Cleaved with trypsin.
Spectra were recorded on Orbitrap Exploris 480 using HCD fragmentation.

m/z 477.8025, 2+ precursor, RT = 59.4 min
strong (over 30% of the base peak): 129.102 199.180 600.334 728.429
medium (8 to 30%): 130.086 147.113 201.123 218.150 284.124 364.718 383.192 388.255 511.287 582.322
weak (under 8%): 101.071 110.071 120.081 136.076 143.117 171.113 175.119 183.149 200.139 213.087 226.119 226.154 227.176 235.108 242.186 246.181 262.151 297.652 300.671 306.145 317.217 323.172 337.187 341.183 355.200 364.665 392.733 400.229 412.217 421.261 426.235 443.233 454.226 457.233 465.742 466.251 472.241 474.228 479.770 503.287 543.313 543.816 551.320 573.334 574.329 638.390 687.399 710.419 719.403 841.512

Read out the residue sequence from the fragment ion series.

The precursor m/z of 477.8025 at charge 2+ translates to a neutral mass of 953.590 Da.

y series, read from the C-terminus, beginning at water plus a proton (19.018):
y1 147.113: +128.095 = K
y2 218.150: +71.037 = A
y3 317.217: +99.067 = V
y4 388.255: +71.038 = A
y5 503.287: +115.032 = D
y6 600.334: +97.047 = P
y7 728.429: +128.095 = K
y8 841.512: +113.083 = L/I
Whole peptide (MH+) minus the last y ion: 113.09 = L/I

b fragments, read from the N-terminus, starting with one proton (1.007):
b2 227.176: +226.169 = maybe L/I + L/I
b? 638.390: +411.214 = a gap that this step does not resolve
Last b ion to MH+ minus water: 298.20 = a gap that this step does not resolve

matched_peptide = IIKPDAVAK; calculated_mass = 953.591 Da. Note that the steps do not separate L from I.

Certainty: 99%
Marked peaks: 147.113 y1; 218.150 y2; 317.217 y3; 388.255 y4; 503.287 y5; 600.334 y6; 300.671 y6^2; 728.429 y7; 364.718 y7^2; 841.512 y8; 421.261 y8^2; 227.176 b2; 638.390 b6; 129.102 y1-18; 130.086 y1-17; 200.139 y2-18; 201.123 y2-17; 582.322 y6-18; 710.419 y7-18; 199.180 a2; 143.117 internal AV-28; 171.113 internal AV; 213.087 internal PD; 226.154 internal KP; 242.186 internal IK; 284.124 internal PDA; 341.183 internal KPD; 383.192 internal PDAV; 412.217 internal KPDA; 454.226 internal PDAVA